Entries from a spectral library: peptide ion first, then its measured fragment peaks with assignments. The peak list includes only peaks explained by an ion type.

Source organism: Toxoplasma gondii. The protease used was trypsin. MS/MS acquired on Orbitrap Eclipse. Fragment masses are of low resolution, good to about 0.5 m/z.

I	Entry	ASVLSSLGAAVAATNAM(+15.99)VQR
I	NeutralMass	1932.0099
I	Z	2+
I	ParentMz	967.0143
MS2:
175.19=0.41 "y1"
240.18=0.23 "b3-18"
371.20=0.25 "b4"
402.31=0.25 "y3"
527.37=0.24 "b6-18"
574.42=0.21 "y11^2"
717.49=0.24 "y6-17"
734.45=0.21 "y6"
835.56=0.21 "y7"
906.61=0.36 "y8"
977.56=1.00 "y9"
978.54=0.25 "y9 13C"
1076.72=0.52 "y10"
1077.66=0.25 "y10 13C"
1147.71=0.51 "y11"
1148.81=0.28 "y11 13C"
1218.70=0.25 "y12"
1275.77=0.77 "y13"
1276.81=0.20 "y13 13C"
$$$$
How sure: 99%

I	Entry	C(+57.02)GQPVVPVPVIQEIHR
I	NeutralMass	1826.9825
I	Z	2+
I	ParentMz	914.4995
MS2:
218.13=0.06 "b2"
312.17=0.07 "y2"
329.21=0.09 "b3-17"
346.17=0.31 "b3"
525.29=0.07 "b5-17"
542.35=0.18 "b5"
543.38=0.05 "b5 13C"
594.77=0.10 "y10^2"
624.37=0.05 "b6-17"
641.42=0.17 "b6"
642.41=0.08 "b6 13C"
644.26=0.12 "y11^2"
682.47=0.05 "y5"
742.27=0.12 "y13^2"
777.56=0.14 "y6-18"
795.60=0.05 "y6"
991.64=0.24 "y8"
992.61=0.08 "y8 13C"
1187.88=1.00 "y10"
1188.81=0.67 "y10 13C"
1286.88=0.06 "y11"
1483.03=0.23 "y13"
1484.04=0.20 "y13 13C"
$$$$
How sure: 99%

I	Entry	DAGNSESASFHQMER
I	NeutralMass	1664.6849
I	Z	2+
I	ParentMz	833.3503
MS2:
159.07=0.30 "a2"
175.14=0.51 "y1"
187.10=0.39 "b2"
244.12=0.26 "b3"
304.18=0.22 "y2"
358.19=0.25 "b4"
435.28=0.38 "y3"
445.32=0.17 "b5"
503.30=0.16 "y8^2"
556.19=0.17 "b6-18"
563.35=0.49 "y4"
564.39=0.18 "y4 13C"
655.09=0.23 "y11^2"
700.42=0.70 "y5"
701.48=0.26 "y5 13C"
704.37=0.13 "a8"
740.60=0.45 "y13^2"
775.91=0.14 "y14^2"
801.32=0.19 "b9-18"
824.75=0.78 "precursor-18^2"
847.46=0.38 "y6"
934.45=1.00 "y7"
935.48=0.29 "y7 13C"
1005.55=0.64 "y8"
1006.61=0.35 "y8 13C"
1092.59=0.87 "y9"
1093.62=0.48 "y9 13C"
1103.55=0.14 "b11"
1221.65=0.48 "y10"
1222.69=0.17 "y10 13C"
1308.72=0.51 "y11"
1309.67=0.46 "y11 13C"
$$$$
How sure: 99%

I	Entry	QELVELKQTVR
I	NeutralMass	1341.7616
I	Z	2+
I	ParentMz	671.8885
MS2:
101.06=0.09 "a1"
175.17=0.21 "y1"
258.13=0.09 "b2"
353.30=0.12 "b3-18"
371.33=0.08 "b3"
503.33=0.08 "y4"
613.35=0.07 "y5-18"
631.43=0.08 "y5"
663.06=1.00 "precursor-18^2"
744.50=0.12 "y6"
873.65=0.17 "y7"
874.60=0.09 "y7 13C"
972.69=0.16 "y8"
973.75=0.08 "y8 13C"
1085.75=0.12 "y9"
1086.79=0.07 "y9 13C"
$$$$
How sure: 99%

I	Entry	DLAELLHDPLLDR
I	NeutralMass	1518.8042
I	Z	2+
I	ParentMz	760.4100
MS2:
110.04=0.06 "H immonium"
175.15=0.30 "y1"
201.09=0.32 "a2"
229.12=0.26 "b2"
290.19=0.04 "y2"
300.18=0.24 "b3"
401.25=0.07 "a4"
411.23=0.05 "b4-18"
429.25=0.43 "b4"
430.23=0.10 "b4 13C"
433.41=0.19 "y7^2"
514.32=0.08 "a5"
524.30=0.04 "b5-18"
542.35=0.24 "b5"
543.32=0.08 "b5 13C"
546.42=0.14 "y9^2"
595.43=0.07 "y5-18"
613.43=1.00 "y5"
614.41=0.42 "y5 13C"
627.43=0.05 "a6"
646.53=0.21 "y11^2"
655.47=0.10 "b6"
656.44=0.05 "b6 13C"
711.40=0.05 "y6-17"
728.54=0.31 "y6"
729.54=0.09 "y6 13C"
751.77=0.11 "precursor-18^2"
792.55=0.10 "b7"
793.53=0.04 "b7 13C"
865.54=0.57 "y7"
866.54=0.29 "y7 13C"
907.55=0.23 "b8"
908.55=0.12 "b8 13C"
978.61=0.36 "y8"
979.60=0.21 "y8 13C"
1091.69=0.16 "y9"
1092.73=0.14 "y9 13C"
1220.71=0.05 "y10"
1291.81=0.07 "y11"
1292.82=0.06 "y11 13C"
1345.82=0.04 "b12"
$$$$
How sure: 99%

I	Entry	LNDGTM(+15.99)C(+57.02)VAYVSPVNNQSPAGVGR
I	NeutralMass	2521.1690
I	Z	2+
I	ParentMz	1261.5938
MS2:
175.13=0.11 "y1"
232.11=0.19 "y2"
331.22=0.11 "y3"
388.22=0.13 "y4"
483.19=0.05 "b5-18"
501.36=0.08 "b5"
539.34=0.08 "y6-17"
556.37=0.46 "y6"
557.34=0.09 "y6 13C"
630.33=0.05 "b6-18"
631.31=0.08 "b6-17"
643.42=0.19 "y7"
644.34=0.08 "y7 13C"
754.47=0.04 "y8-17"
771.47=0.09 "y8"
772.64=0.04 "y8 13C"
780.36=0.05 "a7"
791.37=0.06 "b7-17"
879.39=0.07 "a8"
885.52=0.16 "y9"
886.58=0.06 "y9 13C"
961.44=0.10 "b9-17"
982.59=0.06 "y10-17"
999.63=0.27 "y10"
1000.53=0.10 "y10 13C"
1098.59=0.04 "y11"
1124.57=0.06 "b10-17"
1141.65=0.04 "b10"
1195.69=0.85 "y12"
1196.74=0.44 "y12 13C"
1265.68=0.11 "y13-17"
1266.66=0.09 "y13-17 13C"
1282.78=1.00 "y13"
1283.76=0.64 "y13 13C"
1381.87=0.45 "y14"
1382.82=0.29 "y14 13C"
1527.90=0.05 "y15-17"
1544.89=0.40 "y15"
1545.95=0.31 "y15 13C"
1616.02=0.46 "y16"
1616.99=0.44 "y16 13C"
1714.98=0.11 "y17"
1716.00=0.06 "y17 13C"
1875.04=0.05 "y18"
1876.07=0.07 "y18 13C"
$$$$
How sure: 99%